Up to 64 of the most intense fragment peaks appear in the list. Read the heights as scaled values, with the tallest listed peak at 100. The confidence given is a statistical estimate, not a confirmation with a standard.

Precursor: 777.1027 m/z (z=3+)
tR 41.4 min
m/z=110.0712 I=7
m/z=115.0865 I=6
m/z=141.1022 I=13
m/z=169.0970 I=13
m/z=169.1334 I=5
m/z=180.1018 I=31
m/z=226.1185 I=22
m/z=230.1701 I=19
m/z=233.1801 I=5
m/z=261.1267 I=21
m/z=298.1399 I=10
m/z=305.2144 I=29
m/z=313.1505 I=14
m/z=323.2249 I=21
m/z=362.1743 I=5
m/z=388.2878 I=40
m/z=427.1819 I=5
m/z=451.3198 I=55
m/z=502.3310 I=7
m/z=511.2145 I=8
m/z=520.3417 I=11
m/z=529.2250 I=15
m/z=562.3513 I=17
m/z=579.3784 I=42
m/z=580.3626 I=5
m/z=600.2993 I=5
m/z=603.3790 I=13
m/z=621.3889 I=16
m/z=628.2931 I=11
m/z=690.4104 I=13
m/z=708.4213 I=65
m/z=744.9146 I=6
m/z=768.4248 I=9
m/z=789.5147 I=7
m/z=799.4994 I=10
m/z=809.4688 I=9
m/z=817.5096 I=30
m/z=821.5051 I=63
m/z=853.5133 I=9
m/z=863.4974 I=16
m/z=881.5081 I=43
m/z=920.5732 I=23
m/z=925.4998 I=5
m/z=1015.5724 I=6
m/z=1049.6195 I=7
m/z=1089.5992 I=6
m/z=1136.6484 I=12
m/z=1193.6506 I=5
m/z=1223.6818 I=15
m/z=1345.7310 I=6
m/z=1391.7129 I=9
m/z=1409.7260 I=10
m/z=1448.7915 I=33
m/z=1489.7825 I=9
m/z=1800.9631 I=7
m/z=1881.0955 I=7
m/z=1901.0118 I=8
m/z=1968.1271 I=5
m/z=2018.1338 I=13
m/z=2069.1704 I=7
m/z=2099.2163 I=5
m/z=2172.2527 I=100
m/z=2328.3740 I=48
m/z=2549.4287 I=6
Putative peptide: LM(ox)TSK(tmtpro)PQSSEVLEQK(tmtpro)
Match probability: 99%
Other contenders: none
Modifications: oxidation on M2, a TMTpro tag on K5 and a TMTpro tag on K15; Molecular formula: C88[13C]14H175N21[15N]4O33S; Backbone bonds with an ion: 12 of 14; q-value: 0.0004; Protein: NADH:ubiquinone oxidoreductase subunit V3 (Ndufv3, G3V644); Protein positions: 237-251; Precursor neutral mass: 2328.286 Da
Fragment ions: 451.3198 y1, 579.3784 y2, 708.4213 y3, 821.5051 y4, 920.5732 y5, 1049.6195 y6, 1136.6484 y7, 1223.6818 y8, 1448.7915 y10, 1881.0955 y11, 1968.1271 y12, 2069.1704 y13, 261.1267 b2, 362.1743 b3, 881.5081 b5, 1193.6506 b8, 1409.7260 b10, 562.3513 y2-NH3, 690.4104 y3-H2O, 817.5096 b5-CH4SO, 863.4974 b5-H2O, 1089.5992 b7-NH3, 1345.7310 b10-CH4SO, 1391.7129 b10-H2O, 853.5133 a5, 226.1185 internal-PQ, 313.1505 internal-PQS, 502.3310 internal-SK(tmtpro)-H2O, 520.3417 internal-SK(tmtpro), 529.2250 internal-PQSSE, 603.3790 internal-TSK(tmtpro)-H2O, 621.3889 internal-TSK(tmtpro), 628.2931 internal-PQSSEV, 768.4248 internal-M(ox)TSK(tmtpro), 305.2144 whole tag

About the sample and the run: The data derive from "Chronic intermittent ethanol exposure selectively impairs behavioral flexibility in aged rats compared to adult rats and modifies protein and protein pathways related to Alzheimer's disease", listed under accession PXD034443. The specimen is from Rattus norvegicus. Experimental condition: material: hippocampus; time: young adult (8 weeks old at start); tmt mix: ethanol gavage and water gavage rats; fraction: 21. Digest: trypsin. Instrument = Q Exactive HF.